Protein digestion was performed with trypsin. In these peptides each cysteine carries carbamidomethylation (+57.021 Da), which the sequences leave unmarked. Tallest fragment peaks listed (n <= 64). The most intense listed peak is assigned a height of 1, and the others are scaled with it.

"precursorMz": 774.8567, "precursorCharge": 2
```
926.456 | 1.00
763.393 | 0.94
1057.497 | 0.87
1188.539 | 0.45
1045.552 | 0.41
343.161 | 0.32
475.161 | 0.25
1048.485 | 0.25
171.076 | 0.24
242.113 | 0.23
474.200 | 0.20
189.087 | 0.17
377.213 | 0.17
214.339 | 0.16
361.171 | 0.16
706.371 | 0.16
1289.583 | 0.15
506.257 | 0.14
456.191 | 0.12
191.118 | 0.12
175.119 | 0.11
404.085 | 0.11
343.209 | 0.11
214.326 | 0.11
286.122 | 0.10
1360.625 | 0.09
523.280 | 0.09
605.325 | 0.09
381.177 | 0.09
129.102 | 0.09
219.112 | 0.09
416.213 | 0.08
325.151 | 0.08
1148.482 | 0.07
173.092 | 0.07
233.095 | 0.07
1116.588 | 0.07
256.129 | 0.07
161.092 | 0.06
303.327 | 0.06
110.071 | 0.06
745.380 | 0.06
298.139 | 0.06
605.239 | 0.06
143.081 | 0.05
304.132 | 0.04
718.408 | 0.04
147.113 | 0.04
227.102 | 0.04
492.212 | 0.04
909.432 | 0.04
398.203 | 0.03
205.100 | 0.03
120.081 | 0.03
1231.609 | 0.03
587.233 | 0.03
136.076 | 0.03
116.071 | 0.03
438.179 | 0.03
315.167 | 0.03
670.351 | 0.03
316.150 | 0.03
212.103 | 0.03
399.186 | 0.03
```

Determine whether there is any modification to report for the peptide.
Negative.

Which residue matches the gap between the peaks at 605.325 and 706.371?
The interval measures 101.046 and matches threonine (T), residue mass 101.048.

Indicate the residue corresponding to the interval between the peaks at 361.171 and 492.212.
The gap equals 131.041 and corresponds to methionine (M), which has a residue mass of 131.040.

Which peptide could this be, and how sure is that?
1. STATMMYGTVETTR, confident, 99%

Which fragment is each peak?
mz,ion
136.076,Imm-Y
161.092,a(2)
171.076,b(2)-H2O
173.092,internal TA
175.119,y(1)
189.087,b(2)
205.100,internal TM-CO
233.095,internal TM
242.113,b(3)-H2O
286.122,internal ATM-H2O
304.132,internal ATM
343.161,b(4)-H2O
361.171,b(4)
377.213,y(3)
474.200,b(5)-H2O
492.212,b(5)
506.257,y(4)
605.239,b(6)-H2O
605.325,y(5)
706.371,y(6)
745.380,y(7)-H2O
763.393,y(7)
909.432,y(8)-NH3
926.456,y(8)
1057.497,y(9)
1188.539,y(10)
1289.583,y(11)
1360.625,y(12)

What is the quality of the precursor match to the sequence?
With a calculated m/z of 774.8553, the error comes to +1.9 ppm.

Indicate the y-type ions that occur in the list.
y1, y3, y4, y5, y6, y7, y8, y9, y10, y11 and y12.